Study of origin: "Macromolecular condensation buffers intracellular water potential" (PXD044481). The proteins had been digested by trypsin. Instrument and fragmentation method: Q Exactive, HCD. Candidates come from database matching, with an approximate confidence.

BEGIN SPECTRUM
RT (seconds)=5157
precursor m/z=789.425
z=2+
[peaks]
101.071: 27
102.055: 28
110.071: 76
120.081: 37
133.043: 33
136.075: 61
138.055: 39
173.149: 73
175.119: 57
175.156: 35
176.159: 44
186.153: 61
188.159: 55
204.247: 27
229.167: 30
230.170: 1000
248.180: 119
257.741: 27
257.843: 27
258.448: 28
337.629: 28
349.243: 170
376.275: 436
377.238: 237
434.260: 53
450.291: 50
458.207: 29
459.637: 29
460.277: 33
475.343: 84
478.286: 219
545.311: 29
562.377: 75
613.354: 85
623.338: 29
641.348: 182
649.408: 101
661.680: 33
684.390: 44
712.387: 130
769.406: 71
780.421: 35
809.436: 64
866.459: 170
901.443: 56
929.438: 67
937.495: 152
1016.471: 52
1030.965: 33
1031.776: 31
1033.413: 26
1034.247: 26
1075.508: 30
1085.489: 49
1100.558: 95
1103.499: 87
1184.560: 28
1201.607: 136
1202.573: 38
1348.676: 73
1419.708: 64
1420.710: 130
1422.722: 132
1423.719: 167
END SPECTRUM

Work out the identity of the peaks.
y1	376.28
y2	475.34
y3	562.38
y4	649.41
y5	809.44
y6	866.46
y7	937.50
y8	1100.56
y9	1201.61
b1	377.24
b2	478.29
b3	641.35
b4	712.39
b5	769.41
b6	929.44
b7	1016.47
b8	1103.50
b9	1202.57
b2-18	460.28
b3-18	623.34
b8-18	1085.49
b9-18	1184.56
a1	349.24
a2	450.29
a3	613.35
a4	684.39
a6	901.44
a8	1075.51
parent-18^2+	780.42
imm F	120.08
imm C(cam)	133.04
imm Y	136.08
whole tag	230.17

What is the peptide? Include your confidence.
1. [+229.1629]-FTYAGC[+57.0215]SSVK[+229.1629], probability 99%

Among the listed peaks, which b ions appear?
b1, b2, b3, b4, b5, b6, b7, b8 and b9.

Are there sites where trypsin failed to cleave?
No missed sites.

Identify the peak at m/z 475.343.
The ion at m/z 475.343 is y2, corresponding to the last 2 residues (VK), charge 1+.